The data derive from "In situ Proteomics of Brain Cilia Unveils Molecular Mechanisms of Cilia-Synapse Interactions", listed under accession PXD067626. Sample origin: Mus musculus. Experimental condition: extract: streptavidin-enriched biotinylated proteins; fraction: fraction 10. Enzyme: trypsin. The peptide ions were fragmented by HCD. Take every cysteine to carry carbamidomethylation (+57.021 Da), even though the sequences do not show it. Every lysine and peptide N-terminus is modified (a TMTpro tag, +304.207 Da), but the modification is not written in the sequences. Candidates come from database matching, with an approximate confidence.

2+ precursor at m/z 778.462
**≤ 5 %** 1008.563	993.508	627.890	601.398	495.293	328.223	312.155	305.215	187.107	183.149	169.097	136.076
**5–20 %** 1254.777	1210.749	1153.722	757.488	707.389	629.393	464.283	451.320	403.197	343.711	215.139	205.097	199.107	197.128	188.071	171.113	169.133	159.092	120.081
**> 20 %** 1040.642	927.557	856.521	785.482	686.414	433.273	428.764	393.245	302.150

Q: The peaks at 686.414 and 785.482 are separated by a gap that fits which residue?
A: The separation is 99.068, consistent with valine (V) at residue mass 99.068.

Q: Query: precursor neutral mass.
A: 1554.909 Da, from (m/z − 1.00728) × 2.

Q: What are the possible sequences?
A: QPVGVAAIITPW
Match probability: 99%

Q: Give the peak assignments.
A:
- W immonium, 159.092
- int PV-CO, 169.133
- int VA, 171.113
- int PV, 197.128
- int TP, 199.107
- y1, 205.097
- int IT, 215.139
- y2, 302.150
- whole tag, 305.215
- int IIT, 328.223
- y3, 403.197
- b1, 433.273
- int PVGVAA, 495.293
- a3, 601.398
- b3, 629.393
- b4, 686.414
- a5, 757.488
- b5, 785.482
- b6, 856.521
- b7, 927.557
- b8, 1040.642
- b9, 1153.722
- b10, 1254.777

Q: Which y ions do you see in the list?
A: y1, y2 and y3.

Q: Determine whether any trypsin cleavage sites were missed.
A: Missed cleavages: none.

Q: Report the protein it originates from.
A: Succinate-semialdehyde dehydrogenase, mitochondrial (Aldh5a1, Q8BWF0), residues 181 to 192.

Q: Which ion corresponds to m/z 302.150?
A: Peak at m/z 302.150, assigned y2: the last 2 residues (PW), charge 1+.